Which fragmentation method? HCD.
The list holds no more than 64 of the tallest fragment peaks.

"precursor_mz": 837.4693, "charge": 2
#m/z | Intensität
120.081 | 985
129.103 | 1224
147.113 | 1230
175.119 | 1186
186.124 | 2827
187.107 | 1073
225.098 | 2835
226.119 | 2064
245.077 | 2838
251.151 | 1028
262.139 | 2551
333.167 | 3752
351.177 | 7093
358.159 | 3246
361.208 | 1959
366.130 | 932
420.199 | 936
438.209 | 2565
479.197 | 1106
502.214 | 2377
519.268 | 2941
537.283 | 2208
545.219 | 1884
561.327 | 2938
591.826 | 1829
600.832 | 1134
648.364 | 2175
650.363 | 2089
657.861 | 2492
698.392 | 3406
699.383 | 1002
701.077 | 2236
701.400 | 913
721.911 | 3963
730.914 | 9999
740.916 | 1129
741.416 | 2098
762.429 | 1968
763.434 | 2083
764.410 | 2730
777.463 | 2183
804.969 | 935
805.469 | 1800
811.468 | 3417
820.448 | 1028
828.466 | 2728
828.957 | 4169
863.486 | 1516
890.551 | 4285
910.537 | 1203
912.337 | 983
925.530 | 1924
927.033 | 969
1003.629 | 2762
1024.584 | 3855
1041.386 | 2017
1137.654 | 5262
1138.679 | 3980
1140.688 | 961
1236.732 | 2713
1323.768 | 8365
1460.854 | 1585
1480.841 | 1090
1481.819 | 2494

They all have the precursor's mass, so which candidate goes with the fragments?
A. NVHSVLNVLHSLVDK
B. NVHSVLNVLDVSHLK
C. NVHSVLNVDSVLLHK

NVHSVLNVLHSLVDK, labeled A. Totals of matched b and y ions: 19 for A, 15 for B and 14 for C.

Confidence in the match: high, 99%
Fragment annotation:
147.11  y1
262.14  y2
361.21  y3
561.33  y5
698.39  y6
811.47  y7
910.54  y8
1024.58  y9
1137.65  y10
1236.73  y11
1323.77  y12
730.91  y13++
351.18  b3
438.21  b4
537.28  b5
650.36  b6
764.41  b7
863.49  b8
600.83  b11++
129.10  y1-H2O
721.91  y13-H2O++
333.17  b3-H2O
420.20  b4-H2O
519.27  b5-H2O
591.83  b11-H2O++
648.36  b12-H2O++
186.12  a2
828.47  precursor-H2O++
828.96  precursor-NH3++
187.11  int. SV
225.10  int. HS
251.15  int. LH